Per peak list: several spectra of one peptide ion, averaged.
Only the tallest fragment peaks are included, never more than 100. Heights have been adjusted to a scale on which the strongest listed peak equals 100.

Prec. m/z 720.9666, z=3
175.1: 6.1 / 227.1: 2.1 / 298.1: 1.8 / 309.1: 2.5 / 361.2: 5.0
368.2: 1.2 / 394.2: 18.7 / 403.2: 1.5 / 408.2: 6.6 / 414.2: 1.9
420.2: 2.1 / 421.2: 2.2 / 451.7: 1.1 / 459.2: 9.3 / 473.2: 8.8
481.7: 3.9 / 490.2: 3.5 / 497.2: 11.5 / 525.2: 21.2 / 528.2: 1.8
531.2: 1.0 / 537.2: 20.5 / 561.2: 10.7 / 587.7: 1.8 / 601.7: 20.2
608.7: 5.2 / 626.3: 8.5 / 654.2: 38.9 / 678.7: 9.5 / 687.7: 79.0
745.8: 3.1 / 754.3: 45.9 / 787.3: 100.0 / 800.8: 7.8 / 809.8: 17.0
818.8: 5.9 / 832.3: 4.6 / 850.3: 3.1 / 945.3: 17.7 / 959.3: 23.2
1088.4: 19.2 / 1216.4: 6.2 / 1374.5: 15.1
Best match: Q(pyro)EFHEPGHQEGDPEAEADR (0.99)
Modified residues: cyclisation to pyroglutamate on Q1
Formula: C90H125N27O36
Calculated monoisotopic mass: 2159.8781 Da
Explained intensity: 93%
Cleavages seen: 10 of 18
From protein: Golgi integral membrane protein 4 (Golim4, Q5BJK8)
Position in protein: 485-503
Residues the ladder does not order: Q1-H4, P6-H8, G11-D12, P13-E14, A17-D18
Annotation: 175.1 = y1; 361.2 = y3; 394.2 = y7 2+; 459.2 = b12 3+; 473.2 = b8 2+ or y4-NH3; 490.2 = y4; 497.2 = a4; 525.2 = b4; 537.2 = b9 2+; 561.2 = y5; 601.7 = b10 2+; 608.7 = y11 2+; 626.3 = a5; 654.2 = b5; 678.7 = b12-H2O 2+; 687.7 = b12 2+; 754.3 = y14 2+; 787.3 = y7; 800.8 = b14 2+; 809.8 = y15-H2O 2+; 818.8 = y15 2+; 945.3 = b8; 959.3 = y9; 1088.4 = y10; 1216.4 = y11; 1374.5 = b12

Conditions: Biological source: Rattus norvegicus. Acquired with CID fragmentation. MS2 resolution: low (0.5 m/z tolerance).